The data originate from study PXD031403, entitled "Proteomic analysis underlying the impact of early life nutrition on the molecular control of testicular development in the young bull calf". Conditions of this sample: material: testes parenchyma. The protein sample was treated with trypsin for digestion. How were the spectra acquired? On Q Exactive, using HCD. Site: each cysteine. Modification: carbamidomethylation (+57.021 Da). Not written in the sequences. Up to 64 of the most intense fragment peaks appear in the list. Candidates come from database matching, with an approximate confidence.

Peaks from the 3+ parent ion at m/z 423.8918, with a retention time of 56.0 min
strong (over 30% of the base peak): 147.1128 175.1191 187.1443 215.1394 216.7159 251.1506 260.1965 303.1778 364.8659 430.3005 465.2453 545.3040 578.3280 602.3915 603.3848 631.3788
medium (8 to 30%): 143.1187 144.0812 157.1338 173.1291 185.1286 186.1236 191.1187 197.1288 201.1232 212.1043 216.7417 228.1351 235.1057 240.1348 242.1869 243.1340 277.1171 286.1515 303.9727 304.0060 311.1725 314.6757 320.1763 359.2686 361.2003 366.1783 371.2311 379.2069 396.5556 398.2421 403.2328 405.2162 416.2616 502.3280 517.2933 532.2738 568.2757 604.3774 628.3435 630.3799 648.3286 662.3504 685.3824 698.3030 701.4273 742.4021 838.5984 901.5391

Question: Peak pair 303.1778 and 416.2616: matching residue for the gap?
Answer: Gap: 113.0838 | Match: leucine or isoleucine (L/I) | Residue mass: 113.0841

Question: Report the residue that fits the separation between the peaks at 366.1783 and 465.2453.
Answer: Subtraction gives 99.0670, which matches the residue mass of valine (V) (99.0684).

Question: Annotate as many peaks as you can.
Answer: y1 at 175.1191 | b2 at 251.1506 | y2-NH3 at 286.1515 | y2 at 303.1778 | b3 at 366.1783 | y3 at 416.2616 | b4 at 465.2453 | y4 at 545.3040 | b5 at 578.3280 | y5-CH4SO at 628.3435

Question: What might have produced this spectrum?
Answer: LHDVLM(ox)ELQR, almost certain

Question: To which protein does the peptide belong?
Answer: Utrophin (UTRN, A0AAA9TJR2), residues 420 to 429.

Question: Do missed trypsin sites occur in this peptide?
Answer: It has none.

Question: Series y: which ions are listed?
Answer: y1, y2, y3 and y4.